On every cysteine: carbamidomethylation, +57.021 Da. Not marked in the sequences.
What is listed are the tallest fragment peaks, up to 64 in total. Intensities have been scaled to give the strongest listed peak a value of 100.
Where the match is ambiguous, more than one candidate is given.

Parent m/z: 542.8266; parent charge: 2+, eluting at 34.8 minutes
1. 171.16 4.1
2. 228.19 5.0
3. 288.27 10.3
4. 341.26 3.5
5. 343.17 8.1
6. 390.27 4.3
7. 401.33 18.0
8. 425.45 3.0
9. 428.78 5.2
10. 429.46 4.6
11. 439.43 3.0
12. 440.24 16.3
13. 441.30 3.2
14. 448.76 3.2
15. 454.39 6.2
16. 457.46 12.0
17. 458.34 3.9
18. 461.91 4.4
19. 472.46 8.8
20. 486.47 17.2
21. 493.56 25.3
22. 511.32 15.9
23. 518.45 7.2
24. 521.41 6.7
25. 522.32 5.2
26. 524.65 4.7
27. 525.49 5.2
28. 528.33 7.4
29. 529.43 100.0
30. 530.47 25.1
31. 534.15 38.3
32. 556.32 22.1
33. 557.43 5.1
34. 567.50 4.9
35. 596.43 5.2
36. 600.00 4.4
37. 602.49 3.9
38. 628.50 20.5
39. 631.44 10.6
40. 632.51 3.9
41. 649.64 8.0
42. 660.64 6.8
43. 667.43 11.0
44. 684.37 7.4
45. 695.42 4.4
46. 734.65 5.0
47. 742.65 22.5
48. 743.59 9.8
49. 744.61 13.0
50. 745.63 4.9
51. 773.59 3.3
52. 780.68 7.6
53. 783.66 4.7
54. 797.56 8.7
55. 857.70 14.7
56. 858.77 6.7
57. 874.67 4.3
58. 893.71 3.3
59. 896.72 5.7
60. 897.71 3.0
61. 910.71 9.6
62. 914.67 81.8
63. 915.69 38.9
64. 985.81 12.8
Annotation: 390.27 y4; 518.45 y5 +Q; 631.44 y6 +I; 744.61 y7 +L; 857.70 y8 +I; 429.46 y8^2+; 486.47 y9^2+ +N; 341.26 b3 +INI; 454.39 b4 +L; 567.50 b5 +I; 910.71 b9; 893.71 b9-NH3; 534.15 p-H2O^2+; 632.51 y6 iso1; 745.63 y7 iso1; 858.77 y8 iso1
Putative IDs:
- INILIQSGAR: 90%
PTMs: none | Formula: C47H85N15O14 | Intensity explained: 20% | Backbone bonds with an ion: 7 of 9 | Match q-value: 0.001 | Source protein: tRNA modification GTPase MnmE (mnmE, Q6MUE7) | Location: 95-104 | Neutral mass: 1083.639 Da | Peptide ends: one end was not made by the enzyme | Order not fixed by the main ion series: S7-A9

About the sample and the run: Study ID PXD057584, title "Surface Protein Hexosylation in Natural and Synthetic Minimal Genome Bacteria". Species in the dataset: Mycoplasmoides genitalium G37 and Mycoplasma mycoides subsp. capri str. GM12. The study tests whether the surface protein hexosylation system, which uses hexoses cleaved from exogenous oligosaccharides, is conserved in minimal-genome mycoplasmas, including the synthetic minimal bacterium JCVI-Syn3A. Membrane-enriched proteins were digested and analysed by LC-MS/MS to find hexosylated peptides and sites. Proteins were proteolysed with trypsin. Measurements were performed with LTQ Orbitrap Velos Pro as the instrument. Fragments were measured at unit resolution, so match them within 0.5 m/z.